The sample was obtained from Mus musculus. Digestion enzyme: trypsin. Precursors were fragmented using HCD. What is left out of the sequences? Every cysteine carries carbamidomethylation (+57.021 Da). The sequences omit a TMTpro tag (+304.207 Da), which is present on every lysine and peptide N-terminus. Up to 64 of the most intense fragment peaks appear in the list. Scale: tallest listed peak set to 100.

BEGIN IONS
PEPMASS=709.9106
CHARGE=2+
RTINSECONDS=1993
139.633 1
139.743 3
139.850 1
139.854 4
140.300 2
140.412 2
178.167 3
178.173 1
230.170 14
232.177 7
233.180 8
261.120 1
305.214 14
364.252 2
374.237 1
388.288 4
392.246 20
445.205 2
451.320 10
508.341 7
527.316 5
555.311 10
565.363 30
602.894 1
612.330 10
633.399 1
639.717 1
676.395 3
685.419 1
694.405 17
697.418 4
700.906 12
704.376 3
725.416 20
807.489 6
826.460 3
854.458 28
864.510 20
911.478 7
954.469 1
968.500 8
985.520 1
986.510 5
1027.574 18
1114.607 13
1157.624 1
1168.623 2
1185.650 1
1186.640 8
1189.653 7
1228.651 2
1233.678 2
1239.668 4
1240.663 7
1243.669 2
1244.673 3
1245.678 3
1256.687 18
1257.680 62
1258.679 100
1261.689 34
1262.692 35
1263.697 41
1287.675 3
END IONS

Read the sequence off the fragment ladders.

The precursor's neutral mass is 1417.807 Da, given m/z 709.9106 and charge 2+.

Start at 19.018 (water plus a proton) and follow the y series from the C-terminus:
y1 451.320: +432.302 = K(+304.21)
y2 508.341: +57.021 = G
y3 565.363: +57.022 = G
y4 694.405: +129.042 = E
y5 807.489: +113.084 = L/I
y6 864.510: +57.021 = G
y7 1027.574: +163.064 = Y
From: last y ion; to: whole peptide (MH+); difference: 391.24 = S with the terminal +304.21

We read the b series from the N-terminus, starting from a proton (1.007):
b1 392.246: +391.239 = S with the terminal +304.21
b2 555.311: +163.065 = Y
b3 612.330: +57.019 = G
b4 725.416: +113.086 = L/I
b5 854.458: +129.042 = E
b6 911.478: +57.020 = G
b7 968.500: +57.022 = G
Spacing between the final b ion and MH+ minus water: 432.30 = K(+304.21)

matched_peptide = SYGLEGGK; calculated_mass = 1417.806 Da. The masses do not tell L from I, so that choice is not read from the ladders.

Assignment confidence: very strong, 99%
Peak identities: 451.320 y1 | 508.341 y2 | 565.363 y3 | 694.405 y4 | 807.489 y5 | 864.510 y6 | 1027.574 y7 | 392.246 b1 | 555.311 b2 | 612.330 b3 | 725.416 b4 | 854.458 b5 | 911.478 b6 | 968.500 b7 | 676.395 y4-H2O | 364.252 a1 | 527.316 a2 | 697.418 a4 | 826.460 a5 | 700.906 prec-H2O(2+) | 305.214 intact tag